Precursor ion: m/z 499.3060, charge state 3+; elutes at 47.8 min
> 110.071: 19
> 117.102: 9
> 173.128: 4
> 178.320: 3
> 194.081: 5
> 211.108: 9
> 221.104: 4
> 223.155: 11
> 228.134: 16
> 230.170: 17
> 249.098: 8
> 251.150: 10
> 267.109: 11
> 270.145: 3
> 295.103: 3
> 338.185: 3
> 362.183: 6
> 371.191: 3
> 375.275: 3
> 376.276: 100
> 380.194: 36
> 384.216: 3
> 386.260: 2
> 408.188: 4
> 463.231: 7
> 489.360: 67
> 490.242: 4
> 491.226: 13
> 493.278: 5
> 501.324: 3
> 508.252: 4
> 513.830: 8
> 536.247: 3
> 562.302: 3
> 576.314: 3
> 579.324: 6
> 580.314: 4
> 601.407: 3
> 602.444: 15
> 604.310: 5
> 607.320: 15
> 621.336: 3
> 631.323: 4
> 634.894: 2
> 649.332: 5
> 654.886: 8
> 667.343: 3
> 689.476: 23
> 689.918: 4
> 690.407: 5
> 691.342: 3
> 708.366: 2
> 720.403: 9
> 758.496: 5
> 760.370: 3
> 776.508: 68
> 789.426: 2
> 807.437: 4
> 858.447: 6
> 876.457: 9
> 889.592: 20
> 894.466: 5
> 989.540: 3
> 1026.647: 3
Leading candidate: VQIEHISSLIK[TMT6plex]
ID confidence: 99%
Modified residues: a TMT 6/10/11-plex tag on K11 | Formula: C65[13C]4H119N16[15N]O19 | Monoisotopic mass: 1494.8973 Da | Precursor mass error: -0.7 ppm | Intensity explained: 81% | Neutral mass: 1494.896 Da | Stretches of unproven order: V1-Q2, I3-E4
Ion assignments: 110.071: imm(H) | 211.108: b2-NH3 | 223.155: int. HI-CO | 228.134: b2 | 230.170: tag ion | 249.098: int. EH-H2O | 251.150: int. HI | 267.109: int. EH | 338.185: int. HIS | 362.183: int. IEH-H2O | 371.191: int. QIE | 376.276: y1 | 380.194: int. IEH | 489.360: y2 | 493.278: int. IEHI | 508.252: int. QIEH | 513.830: y7^2 | 579.324: a5 | 602.444: y3 | 607.320: b5 | 634.894: y9^2 | 689.476: y4 | 689.918: y10-H2O^2 | 690.407: y10-NH3^2 | 720.403: b6 | 758.496: y5-H2O | 776.508: y5 | 789.426: b7-H2O | 807.437: b7 | 876.457: b8-H2O | 889.592: y6 | 894.466: b8 | 989.540: b9-H2O | 1026.647: y7

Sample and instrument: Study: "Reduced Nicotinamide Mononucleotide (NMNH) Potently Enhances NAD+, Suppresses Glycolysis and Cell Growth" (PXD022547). Sample organism: Homo sapiens. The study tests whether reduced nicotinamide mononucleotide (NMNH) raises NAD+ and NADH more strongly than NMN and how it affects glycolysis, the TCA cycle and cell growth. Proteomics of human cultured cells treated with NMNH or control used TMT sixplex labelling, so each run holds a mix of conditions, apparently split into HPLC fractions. Digestion of the proteins employed trypsin. For these measurements the instrument was Orbitrap Fusion Lumos and fragmentation was done by HCD.